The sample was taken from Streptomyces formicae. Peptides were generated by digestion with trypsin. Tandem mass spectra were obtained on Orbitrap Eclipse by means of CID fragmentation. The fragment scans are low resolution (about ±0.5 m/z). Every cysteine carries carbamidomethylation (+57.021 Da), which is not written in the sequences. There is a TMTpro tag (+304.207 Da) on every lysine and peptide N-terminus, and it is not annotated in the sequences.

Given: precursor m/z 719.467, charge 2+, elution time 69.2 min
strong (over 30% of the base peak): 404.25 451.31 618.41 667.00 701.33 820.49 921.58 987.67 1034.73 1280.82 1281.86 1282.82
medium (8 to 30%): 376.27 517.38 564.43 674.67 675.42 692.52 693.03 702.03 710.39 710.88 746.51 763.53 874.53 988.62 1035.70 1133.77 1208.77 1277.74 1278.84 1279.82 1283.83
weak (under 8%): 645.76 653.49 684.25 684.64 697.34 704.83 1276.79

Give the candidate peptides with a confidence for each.
VLTGAQLK [very strong]

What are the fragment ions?
1034.73 is y7; 404.25 is b1; 921.58 is y6; 451.31 is y1; 820.49 is y5; 618.41 is b3; 987.67 is b7; 874.53 is b6; 517.38 is b2; 710.39 is precursor-H2O^2+; 564.43 is y2; 692.52 is y3; 376.27 is a1; 675.42 is b4; 746.51 is b5; 1035.70 is y7 13C; 988.62 is b7 13C; 763.53 is y4

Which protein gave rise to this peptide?
2',3'-cyclic-nucleotide 2'-phosphodiesterase (KY5_1974, A0A291Q5V7), residues 457 to 464.

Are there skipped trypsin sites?
There are none.

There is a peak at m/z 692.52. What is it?
The peak at m/z 692.52 belongs to y3, i.e. the last 3 residues (QLK), charge 1+.

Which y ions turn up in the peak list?
y1, y2, y3, y4, y5, y6 and y7.